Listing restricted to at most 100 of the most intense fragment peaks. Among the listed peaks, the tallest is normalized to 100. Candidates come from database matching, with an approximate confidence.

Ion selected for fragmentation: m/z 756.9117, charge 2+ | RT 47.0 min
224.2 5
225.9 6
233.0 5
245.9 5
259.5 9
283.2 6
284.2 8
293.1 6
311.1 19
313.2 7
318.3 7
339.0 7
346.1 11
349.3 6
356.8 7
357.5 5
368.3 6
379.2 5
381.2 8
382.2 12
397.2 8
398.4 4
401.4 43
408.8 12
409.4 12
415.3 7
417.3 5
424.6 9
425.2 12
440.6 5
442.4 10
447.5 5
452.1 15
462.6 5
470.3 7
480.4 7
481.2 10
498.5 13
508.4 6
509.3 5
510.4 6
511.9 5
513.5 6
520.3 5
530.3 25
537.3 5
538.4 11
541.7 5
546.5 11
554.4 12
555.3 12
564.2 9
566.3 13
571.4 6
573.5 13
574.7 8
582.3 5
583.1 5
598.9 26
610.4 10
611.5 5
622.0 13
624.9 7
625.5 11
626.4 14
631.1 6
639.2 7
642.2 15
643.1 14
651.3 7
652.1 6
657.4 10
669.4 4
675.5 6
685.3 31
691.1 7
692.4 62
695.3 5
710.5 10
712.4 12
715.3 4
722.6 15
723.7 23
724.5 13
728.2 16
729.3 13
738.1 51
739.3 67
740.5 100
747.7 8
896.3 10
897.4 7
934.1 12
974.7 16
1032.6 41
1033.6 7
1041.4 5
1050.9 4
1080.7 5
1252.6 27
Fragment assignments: 233.0: a2, 318.3: b3, 346.1: y3, 415.3: y4-H2O, 481.2: b4, 546.5: y5, 657.4: y6-H2O, 675.5: y6, 1032.6: y9, 1033.6: y9 M+1, 1080.7: b9, 1252.6: y11
Candidates, best first:
1. IFGYPFIEISAQK (very likely)
PTMs: none
Chemical formula: C74H109N15O19
Precursor mass error: +4.2 ppm
Matched intensity: 12%
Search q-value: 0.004
Neutral mass: 1511.809 Da

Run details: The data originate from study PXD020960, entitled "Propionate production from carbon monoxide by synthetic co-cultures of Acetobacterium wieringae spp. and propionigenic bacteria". The study covers Acetobacterium wieringae and Anaerotignum neopropionicum DSM 3847. Cell pellets lysed in SDS buffer with sonication; 60 µg protein run shortly on SDS-PAGE, lane cut into four slices, reduced, alkylated, in-gel trypsin digested, C18 cleanup; nanoLC C18 reversed phase, LTQ-Orbitrap XL positive mode, data-dependent CID MS/MS, label-free quantitation. Sample details: strain: Acetobacterium wieringae strain JM + Anaerotignum neopropionicum DSM 3847; material: cell pellet; treatment: carbon monoxide with 20 mM acetate; medium: basal medium with 1 mM formate, 0.1 g/L yeast extract, 20 mM acetate, CO/N2/CO2 (50:30:20) headspace; time: day 15; extract: SDS lysate, in-gel trypsin digest; fraction: gel slice 1. Proteolytic enzyme: trypsin. Fragmentation used: CID. Fragment m/z values are accurate only to about 0.5.